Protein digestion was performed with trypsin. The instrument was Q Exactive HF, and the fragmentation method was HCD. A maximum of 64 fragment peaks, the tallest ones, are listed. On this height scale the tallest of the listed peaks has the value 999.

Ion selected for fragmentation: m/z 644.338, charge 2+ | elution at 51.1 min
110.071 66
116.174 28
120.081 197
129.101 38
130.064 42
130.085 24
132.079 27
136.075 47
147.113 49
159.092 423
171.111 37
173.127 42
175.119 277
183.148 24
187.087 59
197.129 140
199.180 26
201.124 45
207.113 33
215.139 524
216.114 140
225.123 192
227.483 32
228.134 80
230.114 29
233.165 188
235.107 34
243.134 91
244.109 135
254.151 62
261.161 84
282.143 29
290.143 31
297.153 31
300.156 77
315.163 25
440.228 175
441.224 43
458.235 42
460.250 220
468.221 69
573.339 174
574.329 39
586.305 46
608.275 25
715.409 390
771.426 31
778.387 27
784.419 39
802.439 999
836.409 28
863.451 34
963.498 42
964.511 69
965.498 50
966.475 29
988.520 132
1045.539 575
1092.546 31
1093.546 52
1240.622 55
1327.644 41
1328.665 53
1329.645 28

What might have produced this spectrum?
ELGWSAALGLDR
P(correct): 0.99

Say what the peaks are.
159.092 W immonium, 171.111 int(LG), 175.119 y1, 215.139 a2, 216.114 int(GW-CO), 225.123 b2-H2O, 230.114 int(SAA), 243.134 b2, 244.109 int(GW), 282.143 b3-H2O, 290.143 y2, 300.156 b3, 460.250 y4, 468.221 b4-H2O, 573.339 y5, 715.409 y7, 802.439 y8, 988.520 y9, 1045.539 y10

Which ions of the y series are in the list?
y1, y2, y4, y5, y7, y8, y9 and y10.

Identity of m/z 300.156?
The ion b3 accounts for m/z 300.156: the first 3 residues (ELG), charge 1+.

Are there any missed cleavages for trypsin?
None were missed.